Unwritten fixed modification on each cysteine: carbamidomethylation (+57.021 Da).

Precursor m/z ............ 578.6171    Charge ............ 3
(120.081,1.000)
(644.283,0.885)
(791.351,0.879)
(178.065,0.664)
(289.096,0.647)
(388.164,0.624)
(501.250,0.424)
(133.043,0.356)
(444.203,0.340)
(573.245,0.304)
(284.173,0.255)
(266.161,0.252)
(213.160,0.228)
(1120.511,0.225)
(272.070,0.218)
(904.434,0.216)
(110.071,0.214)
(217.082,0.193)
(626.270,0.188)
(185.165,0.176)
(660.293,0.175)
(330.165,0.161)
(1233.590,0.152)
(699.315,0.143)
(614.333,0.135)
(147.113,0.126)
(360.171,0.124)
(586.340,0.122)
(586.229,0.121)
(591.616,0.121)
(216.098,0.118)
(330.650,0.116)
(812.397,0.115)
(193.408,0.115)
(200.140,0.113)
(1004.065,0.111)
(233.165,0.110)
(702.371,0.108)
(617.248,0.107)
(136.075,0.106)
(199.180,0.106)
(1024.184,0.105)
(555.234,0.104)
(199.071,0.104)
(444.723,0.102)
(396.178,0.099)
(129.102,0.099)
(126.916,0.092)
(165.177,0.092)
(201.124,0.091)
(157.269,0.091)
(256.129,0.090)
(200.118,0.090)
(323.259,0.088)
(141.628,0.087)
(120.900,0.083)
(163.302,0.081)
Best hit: CQVLLSELFAECHK
P(correct): 99%
Modified residues: only the fixed ones
Formula: C75H120N20O23S2
Theoretical neutral mass: 1732.8277 Da
Backbone bonds with an ion: 11 of 13
Stretches of unproven order: C1-Q2, S6-E7
Fragment annotation:
110.071,imm. H
120.081,imm. F
129.102,y1-H2O
133.043,a1
147.113,y1
185.165,internal VL-CO
199.071,internal SE-H2O
201.124,internal LS
213.160,internal VL
217.082,internal SE
266.161,y2-H2O
272.070,b2-NH3
284.173,y2
289.096,b2
330.165,internal LSE
360.171,a3
388.164,b3
396.178,y6++
444.203,y3
501.250,b4
555.234,y4-H2O
573.245,y4
586.340,a5
614.333,b5
626.270,y5-H2O
644.283,y5
791.351,y6
812.397,b7-H2O
904.434,y7
1120.511,y9
1233.590,y10

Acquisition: Proteins were digested with trypsin. Acquisition instrument: Q Exactive.